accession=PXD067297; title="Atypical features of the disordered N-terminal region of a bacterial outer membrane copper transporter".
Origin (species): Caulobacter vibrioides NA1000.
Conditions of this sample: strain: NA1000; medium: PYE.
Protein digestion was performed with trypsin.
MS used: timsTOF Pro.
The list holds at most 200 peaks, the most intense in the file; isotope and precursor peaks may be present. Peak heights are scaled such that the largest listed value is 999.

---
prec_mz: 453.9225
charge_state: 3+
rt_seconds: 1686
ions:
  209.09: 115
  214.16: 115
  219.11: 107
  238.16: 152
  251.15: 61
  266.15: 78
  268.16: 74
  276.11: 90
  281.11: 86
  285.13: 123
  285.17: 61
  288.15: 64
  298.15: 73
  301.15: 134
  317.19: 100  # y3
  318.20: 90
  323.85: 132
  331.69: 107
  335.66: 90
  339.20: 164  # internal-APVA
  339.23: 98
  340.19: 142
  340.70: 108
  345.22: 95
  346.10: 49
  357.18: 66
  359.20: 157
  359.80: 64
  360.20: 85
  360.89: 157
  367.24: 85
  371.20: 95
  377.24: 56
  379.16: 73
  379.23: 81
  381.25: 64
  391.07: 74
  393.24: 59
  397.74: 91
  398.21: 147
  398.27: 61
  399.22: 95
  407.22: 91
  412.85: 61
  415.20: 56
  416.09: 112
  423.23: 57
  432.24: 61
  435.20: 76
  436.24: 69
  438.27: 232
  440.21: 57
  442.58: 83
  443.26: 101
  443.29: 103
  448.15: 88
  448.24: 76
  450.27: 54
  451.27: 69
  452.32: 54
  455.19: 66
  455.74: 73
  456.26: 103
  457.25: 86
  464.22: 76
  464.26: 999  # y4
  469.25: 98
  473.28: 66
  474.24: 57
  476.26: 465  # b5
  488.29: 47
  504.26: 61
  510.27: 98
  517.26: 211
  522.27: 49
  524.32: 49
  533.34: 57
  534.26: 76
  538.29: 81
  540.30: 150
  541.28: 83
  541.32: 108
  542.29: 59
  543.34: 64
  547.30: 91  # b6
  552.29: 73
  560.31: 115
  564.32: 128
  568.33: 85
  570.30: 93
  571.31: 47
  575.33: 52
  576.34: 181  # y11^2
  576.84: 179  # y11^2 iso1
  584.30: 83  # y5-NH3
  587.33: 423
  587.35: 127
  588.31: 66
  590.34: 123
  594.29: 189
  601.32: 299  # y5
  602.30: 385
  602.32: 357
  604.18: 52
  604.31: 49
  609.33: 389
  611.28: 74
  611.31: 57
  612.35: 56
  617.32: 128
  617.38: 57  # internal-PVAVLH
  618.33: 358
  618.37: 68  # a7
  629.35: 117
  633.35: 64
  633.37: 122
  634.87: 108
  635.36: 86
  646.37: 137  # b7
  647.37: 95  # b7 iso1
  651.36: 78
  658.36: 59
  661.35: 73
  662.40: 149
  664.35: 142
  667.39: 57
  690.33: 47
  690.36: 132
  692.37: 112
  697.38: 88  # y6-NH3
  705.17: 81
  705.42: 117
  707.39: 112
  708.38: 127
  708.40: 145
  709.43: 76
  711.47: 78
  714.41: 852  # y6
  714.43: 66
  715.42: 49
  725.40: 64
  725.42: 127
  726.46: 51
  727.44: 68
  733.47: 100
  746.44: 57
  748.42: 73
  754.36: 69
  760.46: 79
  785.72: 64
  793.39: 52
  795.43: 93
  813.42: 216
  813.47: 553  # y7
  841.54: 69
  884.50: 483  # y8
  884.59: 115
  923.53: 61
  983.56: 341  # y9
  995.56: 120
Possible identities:
* AHAPVAVLHFAAR - almost certain
PTMs: none | Elemental formula: C63H98N20O14 | Theoretical neutral mass: 1358.7571 Da | Protein: UDP-glucose 4-epimerase (CCNA_02466, A0A0H3CAI7) | Protein's organism: Caulobacter vibrioides | Specificity: one end was not made by the enzyme